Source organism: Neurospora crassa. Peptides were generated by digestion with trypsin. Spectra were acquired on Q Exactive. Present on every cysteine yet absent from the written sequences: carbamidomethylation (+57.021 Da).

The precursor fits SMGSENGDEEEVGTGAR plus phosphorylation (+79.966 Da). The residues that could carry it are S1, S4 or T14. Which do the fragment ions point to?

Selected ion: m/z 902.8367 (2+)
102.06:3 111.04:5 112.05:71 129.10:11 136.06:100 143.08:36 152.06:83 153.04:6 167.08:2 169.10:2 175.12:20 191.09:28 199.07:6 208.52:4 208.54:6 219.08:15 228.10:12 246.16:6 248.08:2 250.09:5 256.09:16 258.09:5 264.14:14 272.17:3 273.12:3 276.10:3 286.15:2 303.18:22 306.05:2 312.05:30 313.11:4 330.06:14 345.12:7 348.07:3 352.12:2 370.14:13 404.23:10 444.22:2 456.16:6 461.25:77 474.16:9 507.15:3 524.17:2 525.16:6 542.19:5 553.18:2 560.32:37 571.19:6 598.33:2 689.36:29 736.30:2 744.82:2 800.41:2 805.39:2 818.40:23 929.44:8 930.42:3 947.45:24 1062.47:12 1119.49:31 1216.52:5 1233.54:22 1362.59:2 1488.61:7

S4 bears the modification, and the peptide is SMGS(ph)ENGDEEEVGTGAR. Localization to S4 is in line with b2 at 219.08 and b3 at 276.10; localization to S1 is not. Modification at S4 explains y5 at 461.25, y6 at 560.32 and y11 at 1119.49; modification at T14 does not.

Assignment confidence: 99%
Assigned peaks:
  102.06 imm. E
  175.12 y1
  191.09 a2
  219.08 b2
  246.16 y2
  258.09 b3-H2O
  276.10 b3
  286.15 y3-NH3
  303.18 y3
  345.12 b4-H3PO4
  404.23 y4
  444.22 y5-NH3
  461.25 y5
  474.16 b5-H3PO4
  560.32 y6
  689.36 y7
  744.82 y15-H3PO4 2+
  800.41 y8-H2O
  818.40 y8
  929.44 y9-H2O
  930.42 y9-NH3
  947.45 y9
  1062.47 y10
  1119.49 y11
  1216.52 y12-NH3
  1233.54 y12
  1362.59 y13
  1488.61 y15-H3PO4